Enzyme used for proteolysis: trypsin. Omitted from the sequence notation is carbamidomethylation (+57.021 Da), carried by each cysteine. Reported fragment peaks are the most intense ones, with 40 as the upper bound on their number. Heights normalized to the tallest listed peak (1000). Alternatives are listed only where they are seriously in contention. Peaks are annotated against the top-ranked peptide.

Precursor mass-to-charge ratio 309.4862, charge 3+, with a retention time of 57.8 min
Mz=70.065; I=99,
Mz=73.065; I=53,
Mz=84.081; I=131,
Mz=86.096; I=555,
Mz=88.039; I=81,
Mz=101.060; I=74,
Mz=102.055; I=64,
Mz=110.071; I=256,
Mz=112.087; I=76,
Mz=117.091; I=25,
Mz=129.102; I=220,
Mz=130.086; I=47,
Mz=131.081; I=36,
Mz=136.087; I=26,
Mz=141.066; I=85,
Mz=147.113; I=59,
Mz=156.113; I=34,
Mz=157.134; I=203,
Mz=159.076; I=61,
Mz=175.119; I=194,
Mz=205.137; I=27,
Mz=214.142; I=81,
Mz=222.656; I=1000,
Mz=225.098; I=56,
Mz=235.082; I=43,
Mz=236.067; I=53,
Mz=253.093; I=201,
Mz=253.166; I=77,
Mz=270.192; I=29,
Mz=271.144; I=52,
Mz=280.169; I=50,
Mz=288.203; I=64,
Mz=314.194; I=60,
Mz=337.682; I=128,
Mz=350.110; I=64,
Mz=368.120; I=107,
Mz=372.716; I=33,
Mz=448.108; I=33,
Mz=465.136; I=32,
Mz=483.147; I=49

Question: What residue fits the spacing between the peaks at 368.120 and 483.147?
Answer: A residue mass of 115.027, that of aspartate (D), matches the observed gap of 115.027.

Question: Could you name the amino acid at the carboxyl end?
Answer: Residue: arginine (R).

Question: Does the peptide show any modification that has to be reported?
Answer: No modifications to list.

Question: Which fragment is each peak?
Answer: immonium L/I (86.096); a1 (88.039); immonium H (110.071); immonium R-NH3 (112.087); y1 (175.119); y3-NH3²⁺ (214.142); y3²⁺ (222.656); a2 (225.098); b2-H2O (235.082); b2 (253.093); internal-LR (270.192); y6³⁺ (271.144); y4²⁺ (280.169); y2-NH3 (314.194); y5²⁺ (337.682); b3-H2O (350.110); b3 (368.120); b4-H2O (465.136); b4 (483.147)

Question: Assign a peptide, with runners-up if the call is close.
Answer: DHDDLRR
Match confidence: 0.95